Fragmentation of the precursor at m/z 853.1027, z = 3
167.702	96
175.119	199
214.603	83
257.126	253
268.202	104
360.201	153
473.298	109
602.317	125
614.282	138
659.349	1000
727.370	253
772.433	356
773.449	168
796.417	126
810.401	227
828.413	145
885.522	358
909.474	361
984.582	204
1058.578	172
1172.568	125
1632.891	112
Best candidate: [+57.0215]-AQVEELTVDEEC[+57.0215]LVLLGEIGQR, favoured
Neutral mass: 2556.286 Da
What each peak is: 659.349 is y6+; 909.474 is b8-H2O+; 885.522 is y8+; 772.433 is y7+; 257.126 is b2+; 727.370 is b6+; 810.401 is b7-H2O+; 984.582 is y9+; 175.119 is y1+; 360.201 is y3+; 828.413 is b7+; 614.282 is b5+; 602.317 is y5+

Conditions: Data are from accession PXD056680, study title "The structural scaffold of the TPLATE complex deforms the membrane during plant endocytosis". Sample source (organism): Arabidopsis thaliana. Peptides were generated by digestion with trypsin.